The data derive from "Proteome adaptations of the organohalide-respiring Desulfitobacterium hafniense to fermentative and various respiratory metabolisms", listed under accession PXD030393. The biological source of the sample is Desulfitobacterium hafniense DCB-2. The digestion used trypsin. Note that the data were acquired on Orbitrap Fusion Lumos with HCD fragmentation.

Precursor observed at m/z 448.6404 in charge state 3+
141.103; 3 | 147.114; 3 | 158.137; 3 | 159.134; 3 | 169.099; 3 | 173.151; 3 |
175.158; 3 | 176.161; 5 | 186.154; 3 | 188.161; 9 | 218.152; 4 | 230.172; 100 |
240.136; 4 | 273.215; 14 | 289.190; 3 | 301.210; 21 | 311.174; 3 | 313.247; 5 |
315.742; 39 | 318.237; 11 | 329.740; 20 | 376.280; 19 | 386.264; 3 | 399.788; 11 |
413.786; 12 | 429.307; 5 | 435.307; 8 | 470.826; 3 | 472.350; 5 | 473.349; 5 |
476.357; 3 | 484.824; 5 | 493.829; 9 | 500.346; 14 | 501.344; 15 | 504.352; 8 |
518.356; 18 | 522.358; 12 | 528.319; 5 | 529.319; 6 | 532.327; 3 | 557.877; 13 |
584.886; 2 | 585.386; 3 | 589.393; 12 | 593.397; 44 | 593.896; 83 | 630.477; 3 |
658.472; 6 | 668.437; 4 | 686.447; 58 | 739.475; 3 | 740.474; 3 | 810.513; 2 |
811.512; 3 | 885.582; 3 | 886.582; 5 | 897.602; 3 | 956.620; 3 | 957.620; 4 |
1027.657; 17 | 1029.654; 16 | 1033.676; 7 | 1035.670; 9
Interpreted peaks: 376.280 (y1) | 518.356 (y3) | 589.393 (y4) | 686.447 (y5) | 522.358 (y6^2+) | 301.210 (b1) | 658.472 (b2) | 329.740 (b2^2+) | 413.786 (b4^2+) | 897.602 (b5) | 484.824 (b6^2+) | 429.307 (y2-18) | 500.346 (y3-18) | 273.215 (a1) | 630.477 (a2) | 240.136 (int PAA) | 311.174 (int PAAA) | 230.172 (tag ion)
Peptide: [TMT6plex]-AK[TMT6plex]PAAAK[TMT6plex]
Conf.: 99%
PTMs: a TMT 6/10/11-plex tag on the N-terminus, a TMT 6/10/11-plex tag on K2 and a TMT 6/10/11-plex tag on K7 | Theoretical neutral mass: 1342.8905 Da | Error: +6.6 ppm | Bond coverage: 6 of 6 | Species: Desulfitobacterium hafniense | Observed mass: 1342.899 Da